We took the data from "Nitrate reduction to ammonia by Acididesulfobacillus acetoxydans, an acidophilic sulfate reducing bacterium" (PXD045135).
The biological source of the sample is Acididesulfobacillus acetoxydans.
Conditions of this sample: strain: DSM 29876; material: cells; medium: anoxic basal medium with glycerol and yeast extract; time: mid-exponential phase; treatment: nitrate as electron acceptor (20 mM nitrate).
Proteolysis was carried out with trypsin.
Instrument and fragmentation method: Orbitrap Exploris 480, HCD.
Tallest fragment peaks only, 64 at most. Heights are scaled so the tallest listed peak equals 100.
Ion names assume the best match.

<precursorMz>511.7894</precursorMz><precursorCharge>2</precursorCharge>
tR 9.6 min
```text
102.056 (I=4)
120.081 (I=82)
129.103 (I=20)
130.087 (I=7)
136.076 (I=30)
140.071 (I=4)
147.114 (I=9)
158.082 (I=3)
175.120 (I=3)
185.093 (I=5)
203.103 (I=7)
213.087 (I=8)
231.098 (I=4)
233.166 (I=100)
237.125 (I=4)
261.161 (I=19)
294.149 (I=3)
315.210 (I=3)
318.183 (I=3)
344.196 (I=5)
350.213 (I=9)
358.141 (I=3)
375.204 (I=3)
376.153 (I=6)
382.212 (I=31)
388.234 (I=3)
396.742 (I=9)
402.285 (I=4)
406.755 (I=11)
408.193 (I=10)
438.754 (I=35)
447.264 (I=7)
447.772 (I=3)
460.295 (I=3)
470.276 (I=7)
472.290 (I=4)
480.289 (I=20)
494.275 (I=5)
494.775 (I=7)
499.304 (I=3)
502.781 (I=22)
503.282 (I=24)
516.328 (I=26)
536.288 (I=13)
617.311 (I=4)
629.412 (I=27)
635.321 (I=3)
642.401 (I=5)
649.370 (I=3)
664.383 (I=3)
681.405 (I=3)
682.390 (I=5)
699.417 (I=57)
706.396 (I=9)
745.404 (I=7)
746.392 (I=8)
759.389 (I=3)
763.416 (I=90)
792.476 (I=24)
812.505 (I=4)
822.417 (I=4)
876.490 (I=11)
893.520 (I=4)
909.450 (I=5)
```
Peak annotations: 102.056 (a1), 129.103 (y1-H2O), 130.087 (y1-NH3), 136.076 (Y immonium), 147.114 (y1), 203.103 (a2), 213.087 (b2-H2O), 231.098 (b2), 315.210 (y5(2+)), 376.153 (b3-H2O), 396.742 (y6(2+)), 402.285 (y3), 438.754 (y7-NH3(2+)), 447.264 (y7(2+)), 499.304 (y4-NH3), 502.781 (parent-H2O(2+)), 503.282 (parent-H2O(2+) iso1), 516.328 (y4), 629.412 (y5), 759.389 (b6-H2O), 792.476 (y6), 876.490 (y7-NH3), 893.520 (y7)
Likeliest peptide: ETYLNRVK
Match probability: 99%
Modified residues: none
Chemical formula: C45H75N13O14
Calculated mass: 1021.5556 Da
Intensity explained: 34%
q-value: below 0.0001
Protein match: D21 class N6 adenine-specific DNA methyltransferase signature (DEACI_1510, A0A8S0XW80)
Organism: Acididesulfobacillus acetoxydans
Observed mass: 1021.564 Da
Stretches of unproven order: R6-V7